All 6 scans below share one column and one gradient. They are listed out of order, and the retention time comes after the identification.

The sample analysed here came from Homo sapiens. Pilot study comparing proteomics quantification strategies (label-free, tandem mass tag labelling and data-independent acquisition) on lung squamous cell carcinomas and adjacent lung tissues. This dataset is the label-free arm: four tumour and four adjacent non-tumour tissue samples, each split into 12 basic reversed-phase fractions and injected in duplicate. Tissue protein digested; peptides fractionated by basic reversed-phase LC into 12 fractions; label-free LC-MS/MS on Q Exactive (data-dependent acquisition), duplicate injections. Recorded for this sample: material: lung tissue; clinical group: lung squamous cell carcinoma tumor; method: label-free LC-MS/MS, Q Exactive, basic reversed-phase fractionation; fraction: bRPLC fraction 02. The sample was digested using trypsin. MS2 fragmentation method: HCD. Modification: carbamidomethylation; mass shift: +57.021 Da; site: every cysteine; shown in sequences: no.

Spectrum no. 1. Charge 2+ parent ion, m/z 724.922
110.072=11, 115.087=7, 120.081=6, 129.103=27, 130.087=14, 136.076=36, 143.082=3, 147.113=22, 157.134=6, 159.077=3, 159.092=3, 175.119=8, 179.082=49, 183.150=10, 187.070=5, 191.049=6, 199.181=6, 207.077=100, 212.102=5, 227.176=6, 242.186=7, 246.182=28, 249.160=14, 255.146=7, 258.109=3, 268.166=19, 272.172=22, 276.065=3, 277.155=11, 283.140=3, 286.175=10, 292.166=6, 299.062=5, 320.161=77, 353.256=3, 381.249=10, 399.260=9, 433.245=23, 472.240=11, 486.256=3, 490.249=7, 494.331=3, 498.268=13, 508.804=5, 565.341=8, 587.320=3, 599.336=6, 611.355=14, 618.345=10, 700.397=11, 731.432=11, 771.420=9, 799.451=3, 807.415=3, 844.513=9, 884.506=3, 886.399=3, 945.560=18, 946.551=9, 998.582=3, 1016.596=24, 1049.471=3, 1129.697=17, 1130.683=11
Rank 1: (carb)-YILATLLKEDVK (prob. 99%)
Interpreted peaks:
- b1, 207.077
- b2, 320.161
- a1, 179.082
- immonium Y, 136.076
- y2, 246.182
- y1-18, 129.103
- y9, 1016.596
- b3, 433.245
- y1, 147.113
- internal LAT-18, 268.166
- y8, 945.560
- y10, 1129.697
- y1-17, 130.087
- y6, 731.432
- b6-18, 700.397
- y4-18, 472.240
- y5, 618.345
- internal LAT, 286.175
- y7, 844.513
- internal ILAT, 399.260
- y10^2+, 565.341
- internal LK, 242.186
- y4, 490.249
- a2, 292.166
- internal IL-28, 199.181
- internal IL, 227.176
- y9^2+, 508.804
- b5-18, 587.320
- internal LKED, 486.256
- y9-18, 998.582
Retention time: 68.6 min

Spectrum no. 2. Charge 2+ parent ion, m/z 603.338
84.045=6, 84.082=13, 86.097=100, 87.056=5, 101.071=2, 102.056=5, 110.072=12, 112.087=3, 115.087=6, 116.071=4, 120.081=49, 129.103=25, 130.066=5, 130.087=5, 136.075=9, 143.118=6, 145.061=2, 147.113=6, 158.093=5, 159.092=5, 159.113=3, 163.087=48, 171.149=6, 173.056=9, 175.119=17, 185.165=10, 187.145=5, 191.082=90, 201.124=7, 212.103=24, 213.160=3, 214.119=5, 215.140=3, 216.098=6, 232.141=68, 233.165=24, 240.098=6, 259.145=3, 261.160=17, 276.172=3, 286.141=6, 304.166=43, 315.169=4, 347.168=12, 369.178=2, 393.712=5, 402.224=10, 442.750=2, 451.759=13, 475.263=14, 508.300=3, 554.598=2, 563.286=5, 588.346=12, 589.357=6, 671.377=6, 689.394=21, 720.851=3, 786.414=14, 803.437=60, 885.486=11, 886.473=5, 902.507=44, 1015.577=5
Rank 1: (carb)-FIVNTLKDGR (prob. 99%)
Interpreted peaks:
- immonium L/I, 86.097
- b1, 191.082
- y2, 232.141
- y7, 803.437
- immonium F, 120.081
- a1, 163.087
- y8, 902.507
- b2, 304.166
- y6, 689.394
- y1, 175.119
- y7-17, 786.414
- y4, 475.263
- y8^2+, 451.759
- immonium K-17, 84.082
- y5, 588.346
- y3, 347.168
- y8-17, 885.486
- y7^2+, 402.224
- internal IV-28, 185.165
- internal DG, 173.056
- internal NT, 216.098
- internal VN, 214.119
- immonium N, 87.056
- internal TL-28, 187.145
- y7-17^2+, 393.712
- y1-17, 158.093
- internal VNT, 315.169
- internal IV, 213.160
- y9^2+, 508.300
- internal TL, 215.140
- immonium R-17, 112.087
- a2, 276.172
- y8-18^2+, 442.750
- internal DG-28, 145.061
Retention time: 42.7 min

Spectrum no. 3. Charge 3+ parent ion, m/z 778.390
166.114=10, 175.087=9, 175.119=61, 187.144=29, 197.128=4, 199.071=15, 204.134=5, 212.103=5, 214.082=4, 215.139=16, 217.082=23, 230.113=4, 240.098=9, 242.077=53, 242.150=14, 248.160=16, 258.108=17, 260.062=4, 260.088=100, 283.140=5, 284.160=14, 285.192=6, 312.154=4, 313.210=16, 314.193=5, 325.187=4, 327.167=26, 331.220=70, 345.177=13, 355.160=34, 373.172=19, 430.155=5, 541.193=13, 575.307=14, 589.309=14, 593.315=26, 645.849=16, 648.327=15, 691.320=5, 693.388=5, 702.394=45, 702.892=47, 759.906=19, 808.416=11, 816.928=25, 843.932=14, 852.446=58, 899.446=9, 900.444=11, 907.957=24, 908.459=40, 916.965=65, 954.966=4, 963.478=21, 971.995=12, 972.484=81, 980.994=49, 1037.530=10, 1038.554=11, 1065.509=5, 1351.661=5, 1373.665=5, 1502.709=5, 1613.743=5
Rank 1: (carb)-DTLQEANDILNNLKDFDRR (prob. 99%)
Interpreted peaks:
- b2, 260.088
- y16-17^2+, 972.484
- y2, 331.220
- y15^2+, 916.965
- y1, 175.119
- y14^2+, 852.446
- b2-18, 242.077
- y16^2+, 980.994
- y11^2+ M+1, 702.892
- y11^2+, 702.394
- y15-17^2+, 908.459
- b3-18, 355.160
- internal TL-28, 187.144
- y4, 593.315
- y13^2+, 816.928
- y15-18^2+, 907.957
- b3, 373.172
- y12^2+, 759.906
- internal QE, 258.108
- y10^2+, 645.849
- internal TL, 215.139
- y2-18, 313.210
- y9^2+, 589.309
- y4-18, 575.307
- internal LQ, 242.150
- y14-17^2+, 843.932
- a3, 345.177
- y16-18^2+, 971.995
- y13-17^2+, 808.416
- y2^2+, 166.114
- y17^2+, 1037.530
- internal QE-18, 240.098
- y2-17, 314.193
- internal EAND, 430.155
- y5-17, 691.320
- y11-18^2+, 693.388
- internal TL-18, 197.128
- internal QE-28, 230.113
Retention time: 64.2 min

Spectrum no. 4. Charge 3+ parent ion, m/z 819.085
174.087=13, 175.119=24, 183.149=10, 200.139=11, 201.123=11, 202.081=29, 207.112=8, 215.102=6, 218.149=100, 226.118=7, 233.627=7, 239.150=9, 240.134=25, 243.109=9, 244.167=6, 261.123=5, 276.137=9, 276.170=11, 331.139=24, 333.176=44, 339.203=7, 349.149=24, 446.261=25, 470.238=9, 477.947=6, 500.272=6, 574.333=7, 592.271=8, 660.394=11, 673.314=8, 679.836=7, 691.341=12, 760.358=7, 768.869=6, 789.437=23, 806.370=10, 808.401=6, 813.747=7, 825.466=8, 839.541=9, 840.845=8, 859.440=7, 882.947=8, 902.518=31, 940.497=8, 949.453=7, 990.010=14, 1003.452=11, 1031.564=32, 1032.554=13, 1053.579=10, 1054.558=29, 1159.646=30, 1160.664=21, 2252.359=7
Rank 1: NSFKDVDQSFQKELETLLDAK (prob. 99%)
Interpreted peaks:
- y2, 218.149
- y3, 333.176
- y9, 1031.564
- y8, 902.518
- y10, 1159.646
- b2, 202.081
- y4, 446.261
- b3, 349.149
- b3-18, 331.139
- y7, 789.437
- y17^2+, 990.010
- a2, 174.087
- b6, 691.341
- internal FK, 276.170
- b9-18, 1003.452
- y6, 660.394
- y2-18, 200.139
- y2-17, 201.123
- b7, 806.370
- b5, 592.271
- y15^2+, 882.947
- internal DV, 215.102
- internal KELE, 500.272
Retention time: 62.5 min

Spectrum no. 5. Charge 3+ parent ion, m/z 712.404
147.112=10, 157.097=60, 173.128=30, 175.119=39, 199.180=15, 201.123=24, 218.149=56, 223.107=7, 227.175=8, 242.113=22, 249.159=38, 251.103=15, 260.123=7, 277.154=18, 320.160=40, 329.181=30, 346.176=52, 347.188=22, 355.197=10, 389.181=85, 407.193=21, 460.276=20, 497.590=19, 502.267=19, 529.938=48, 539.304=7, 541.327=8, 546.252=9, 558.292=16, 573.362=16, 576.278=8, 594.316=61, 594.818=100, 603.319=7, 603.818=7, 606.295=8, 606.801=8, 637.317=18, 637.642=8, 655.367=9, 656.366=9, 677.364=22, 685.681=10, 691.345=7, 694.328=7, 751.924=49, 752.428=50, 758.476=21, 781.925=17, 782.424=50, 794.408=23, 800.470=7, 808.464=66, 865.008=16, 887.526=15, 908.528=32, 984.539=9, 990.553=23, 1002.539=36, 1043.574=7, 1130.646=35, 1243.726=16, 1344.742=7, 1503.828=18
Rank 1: (carb)-LYSILGTTLKDEGKLLEAK (prob. 99%)
Interpreted peaks:
- b3-18, 389.181
- y15^2+, 808.464
- b1, 157.097
- y2, 218.149
- y14^2+ M+1, 752.428
- y14^2+, 751.924
- b2, 320.160
- y9, 1002.539
- y10, 1130.646
- y17^2+, 908.528
- y3-18, 329.181
- y2-17, 201.123
- y3, 347.188
- internal GTT-18, 242.113
- b3, 407.193
- y7, 758.476
- y4, 460.276
- b4-18, 502.267
- b14^2+, 781.925
- y11, 1243.726
- y16^2+, 865.008
- y5, 573.362
- internal IL-28, 199.180
- internal YS, 251.103
- y8, 887.526
- y1, 147.112
- y9-18, 984.539
- internal IL, 227.175
- internal GTT, 260.123
- internal YS-28, 223.107
Retention time: 68.2 min

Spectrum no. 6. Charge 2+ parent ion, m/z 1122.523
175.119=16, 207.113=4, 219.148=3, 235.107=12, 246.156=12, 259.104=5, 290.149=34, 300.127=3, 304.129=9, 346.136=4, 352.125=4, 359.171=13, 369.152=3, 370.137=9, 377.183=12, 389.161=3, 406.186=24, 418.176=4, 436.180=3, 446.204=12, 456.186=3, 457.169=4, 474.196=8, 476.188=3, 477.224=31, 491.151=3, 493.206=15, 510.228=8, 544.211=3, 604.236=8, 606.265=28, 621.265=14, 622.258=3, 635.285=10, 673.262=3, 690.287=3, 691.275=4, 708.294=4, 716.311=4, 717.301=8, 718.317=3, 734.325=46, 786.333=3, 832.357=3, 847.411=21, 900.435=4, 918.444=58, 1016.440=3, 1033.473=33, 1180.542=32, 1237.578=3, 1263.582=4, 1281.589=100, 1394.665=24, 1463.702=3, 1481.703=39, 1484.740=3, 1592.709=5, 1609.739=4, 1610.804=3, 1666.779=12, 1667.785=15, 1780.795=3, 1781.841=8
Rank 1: (carb)-VFSSNGQSITFDAIQEACAR (prob. 99%)
Interpreted peaks:
- y11, 1281.589
- y8, 918.444
- y6, 734.325
- y13, 1481.703
- b2, 290.149
- y9, 1033.473
- y10, 1180.542
- y4, 477.224
- y5, 606.265
- y12, 1394.665
- y3, 406.186
- y7, 847.411
- y1, 175.119
- y15 M+1, 1667.785
- b3-18, 359.171
- y15, 1666.779
- b4-18, 446.204
- b3, 377.183
- y2, 246.156
- internal FS, 235.107
- b6, 635.285
- y6-17, 717.301
- internal SNG, 259.104
- y6-18, 716.311
- y11-18, 1263.582
- y8-18, 900.435
- internal SSNG, 346.136
- internal FS-28, 207.113
- y3-17, 389.161
- internal FSSN, 436.180
- y13-18, 1463.702
- y9-17, 1016.440
- internal NGQ, 300.127
- b8-18, 832.357
Retention time: 63.6 min